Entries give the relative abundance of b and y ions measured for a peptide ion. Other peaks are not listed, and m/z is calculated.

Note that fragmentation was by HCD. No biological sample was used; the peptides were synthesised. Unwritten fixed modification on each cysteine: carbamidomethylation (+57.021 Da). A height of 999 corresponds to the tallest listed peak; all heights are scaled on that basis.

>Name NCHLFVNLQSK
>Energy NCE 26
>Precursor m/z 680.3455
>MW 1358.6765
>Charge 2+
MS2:
147.113 114 "y1"
234.145 302 "y2"
275.081 235 "b2"
362.203 112 "y3"
412.140 425 "b3"
443.205 23 "b7 2+"
475.287 79 "y4"
499.747 29 "b8 2+"
525.224 416 "b4"
543.309 999 "y9 2+"
589.330 261 "y5"
607.293 20 "b10 2+"
623.324 194 "y10 2+"
688.399 255 "y6"
771.361 188 "b6"
835.467 795 "y7"
885.404 109 "b7"
948.551 513 "y8"
998.488 113 "b8"
1085.610 385 "y9"
1126.546 142 "b9"
1213.578 87 "b10"
//

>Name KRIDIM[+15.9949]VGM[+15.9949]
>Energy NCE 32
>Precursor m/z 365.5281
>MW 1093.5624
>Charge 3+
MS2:
166.053 999 "y1"
223.075 240 "y2"
257.161 256 "b4 2+"
285.203 54 "b2"
313.703 475 "b5 2+"
387.221 240 "b6 2+"
398.287 55 "b3"
436.755 47 "b7 2+"
513.314 664 "b4"
626.398 372 "b5"
773.434 192 "b6"
//

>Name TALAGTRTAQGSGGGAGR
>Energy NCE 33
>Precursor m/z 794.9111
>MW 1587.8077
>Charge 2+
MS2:
173.092 743 "b2"
175.119 423 "y1"
286.176 663 "b3"
357.213 176 "b4"
360.199 104 "y4"
417.220 115 "y5"
474.242 245 "y6"
561.274 124 "y7"
588.297 116 "y13 2+"
616.808 133 "y14 2+"
618.295 581 "y8"
643.826 144 "b15 2+"
671.383 293 "b7"
708.869 187 "y16 2+"
744.387 249 "y17 2+"
746.354 259 "y9"
817.391 462 "y10"
843.468 118 "b9"
918.439 767 "y11"
971.527 349 "b10"
1028.548 155 "b11"
1115.580 140 "b12"
1172.602 307 "b13"
1229.623 158 "b14"
1286.645 999 "b15"
1414.703 445 "b17"
//

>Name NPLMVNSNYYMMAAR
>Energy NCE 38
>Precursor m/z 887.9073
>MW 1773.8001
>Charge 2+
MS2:
175.119 833 "y1"
212.103 600 "b2"
325.187 999 "b3"
742.337 110 "y6"
905.401 120 "y7"
1019.444 137 "y8"
1106.476 336 "y9"
1220.519 519 "y10"
1319.587 493 "y11"
1450.628 422 "y12"
//

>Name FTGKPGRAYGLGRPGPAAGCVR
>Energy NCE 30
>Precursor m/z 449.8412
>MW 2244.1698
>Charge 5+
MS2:
175.119 84 "y1"
217.613 33 "y3 2+"
246.123 26 "y4 2+"
249.123 50 "b2"
274.187 128 "y2"
281.642 10 "y5 2+"
365.687 13 "y7 2+"
372.711 9 "b7 2+"
423.228 5 "y13 3+"
434.218 130 "y3"
442.724 14 "y9 2+"
454.586 12 "b13 3+"
489.761 7 "b9 2+"
491.239 410 "y4"
505.944 625 "b15 3+"
518.272 18 "b10 2+"
520.775 31 "y10 2+"
538.295 27 "b16 3+"
549.285 75 "y11 2+"
561.974 230 "b17 3+"
572.302 42 "y17 3+"
585.653 30 "b18 3+"
603.325 12 "b12 2+"
604.653 999 "y18 3+"
604.660 999 "b19 3+"
605.827 11 "y12 2+"
633.314 48 "y6"
634.338 92 "y13 2+"
647.351 50 "y19 3+"
666.359 58 "y20 3+"
751.388 15 "y15 2+"
884.441 18 "y9"
//

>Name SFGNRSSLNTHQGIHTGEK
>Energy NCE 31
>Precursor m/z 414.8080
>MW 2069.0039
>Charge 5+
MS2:
147.113 733 "y1"
167.092 39 "y3 2+"
217.616 39 "y4 2+"
235.108 234 "b2"
276.155 169 "y2"
286.145 250 "y5 2+"
325.156 35 "b6 2+"
333.177 518 "y3"
336.174 140 "y9 3+"
369.856 97 "y10 3+"
371.198 89 "y7 2+"
434.225 999 "y4"
435.227 269 "y8 2+"
503.757 502 "y9 2+"
546.269 44 "b15 3+"
554.281 187 "y10 2+"
562.273 41 "b5"
571.283 453 "y5"
601.289 52 "b11 2+"
611.302 248 "y11 2+"
612.642 149 "y17 3+"
649.305 133 "b6"
741.389 431 "y7"
869.448 182 "y8"
1006.506 28 "y9"
//

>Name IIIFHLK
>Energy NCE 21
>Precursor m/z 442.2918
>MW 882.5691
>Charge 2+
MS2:
147.113 15 "y1"
227.175 364 "b2"
260.197 18 "y2"
329.208 38 "y5 2+"
340.259 22 "b3"
385.750 62 "y6 2+"
397.256 32 "y3"
487.328 2 "b4"
544.324 136 "y4"
624.387 16 "b5"
657.408 999 "y5"
737.471 11 "b6"
770.492 147 "y6"
//

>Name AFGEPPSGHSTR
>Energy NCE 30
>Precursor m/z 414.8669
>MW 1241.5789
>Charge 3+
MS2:
175.119 14 "y1"
219.113 65 "b2"
250.632 8 "y4 2+"
276.134 36 "b3"
276.167 4 "y2"
279.143 5 "y5 2+"
322.659 22 "y6 2+"
363.199 25 "y3"
371.186 283 "y7 2+"
405.177 2 "b4"
419.712 999 "y8 2+"
500.258 17 "y4"
512.744 8 "y10 2+"
557.279 42 "y5"
644.311 87 "y6"
741.364 267 "y7"
838.417 96 "y8"
//

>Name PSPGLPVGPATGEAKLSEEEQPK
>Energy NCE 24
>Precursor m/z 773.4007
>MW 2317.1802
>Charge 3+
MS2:
185.092 111 "b2"
244.166 48 "y2"
339.166 38 "b4"
372.224 14 "y3"
452.250 285 "b5"
501.267 15 "y4"
544.285 9 "y9 2+"
549.303 6 "b6"
579.804 33 "y10 2+"
630.309 10 "y5"
648.372 19 "b7"
672.836 7 "y12 2+"
705.393 11 "b8"
723.360 6 "y13 2+"
736.909 14 "b16 2+"
759.352 11 "y6"
807.404 41 "y15 2+"
835.915 94 "y16 2+"
846.384 34 "y7"
885.449 22 "y17 2+"
933.976 999 "y18 2+"
959.468 37 "y8"
973.989 8 "b20 2+"
990.518 18 "y19 2+"
1019.029 50 "y20 2+"
1038.018 9 "b21 2+"
1067.555 229 "y21 2+"
1087.563 7 "y9"
1111.071 30 "y22 2+"
1158.600 8 "y10"
1160.595 8 "b13"
1231.632 11 "b14"
//

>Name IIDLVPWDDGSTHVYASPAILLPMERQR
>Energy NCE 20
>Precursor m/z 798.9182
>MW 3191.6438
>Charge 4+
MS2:
175.119 2 "y1"
227.175 58 "b2"
342.202 85 "b3"
455.286 118 "b4"
554.355 178 "b5"
651.408 2 "b6"
705.898 2 "y12 2+"
709.377 5 "y19 3+"
741.417 2 "y13 2+"
747.720 3 "y20 3+"
774.888 1 "b14 2+"
786.062 7 "y21 3+"
822.948 9 "y14 2+"
848.088 13 "y22 3+"
856.420 2 "b15 2+"
872.482 4 "y15 2+"
880.439 999 "y23 3+"
913.462 93 "y24 3+"
941.012 4 "y16 2+"
951.157 17 "y25 3+"
989.499 94 "y26 3+"
1027.194 5 "y27 3+"
1035.052 2 "y18 2+"
1063.562 5 "y19 2+"
1178.589 2 "y21 2+"
1320.155 8 "y23 2+"
//

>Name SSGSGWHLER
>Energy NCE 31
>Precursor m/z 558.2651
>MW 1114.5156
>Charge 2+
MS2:
175.071 226 "b2"
175.119 519 "y1"
304.162 239 "y2"
370.696 114 "y5 2+"
399.206 129 "y6 2+"
417.246 504 "y3"
442.722 398 "y7 2+"
471.233 893 "y8 2+"
514.749 585 "y9 2+"
554.305 999 "y4"
699.284 74 "b7"
740.384 410 "y5"
797.405 644 "y6"
884.437 437 "y7"
941.459 862 "y8"
//

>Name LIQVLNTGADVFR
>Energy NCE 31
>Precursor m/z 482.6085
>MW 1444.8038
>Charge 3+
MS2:
175.119 535 "y1"
227.175 778 "b2"
322.187 608 "y2"
355.234 561 "b3"
421.256 999 "y3"
440.220 92 "y8 2+"
454.302 274 "b4"
536.283 973 "y4"
607.320 496 "y5"
664.341 539 "y6"
765.389 112 "y7"
879.432 76 "y8"
992.516 60 "y9"
//

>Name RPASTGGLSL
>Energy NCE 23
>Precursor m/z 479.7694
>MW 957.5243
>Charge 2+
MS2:
132.102 254 "y1"
219.134 696 "y2"
254.161 23 "b2"
314.164 14 "b7 2+"
325.198 14 "b3"
332.218 16 "y3"
370.706 111 "b8 2+"
389.239 6 "y4"
412.230 13 "b4"
414.222 450 "b9 2+"
446.261 9 "y5"
513.278 36 "b5"
547.309 5 "y6"
570.299 28 "b6"
627.321 191 "b7"
634.341 8 "y7"
705.378 11 "y8"
740.405 999 "b8"
827.437 422 "b9"
//

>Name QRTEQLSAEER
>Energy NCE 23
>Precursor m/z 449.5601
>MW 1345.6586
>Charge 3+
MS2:
175.119 22 "y1"
252.624 36 "y4 2+"
258.132 6 "b4 2+"
285.167 6 "b2"
296.140 158 "y5 2+"
304.162 81 "y2"
322.162 317 "b5 2+"
352.682 62 "y6 2+"
378.704 163 "b6 2+"
416.712 17 "y7 2+"
422.220 112 "b7 2+"
433.204 200 "y3"
457.738 8 "b8 2+"
504.241 418 "y4"
515.257 122 "b4"
591.273 999 "y5"
609.807 8 "y10 2+"
643.316 547 "b5"
704.357 202 "y6"
756.400 130 "b6"
843.432 9 "b7"
914.469 5 "b8"
//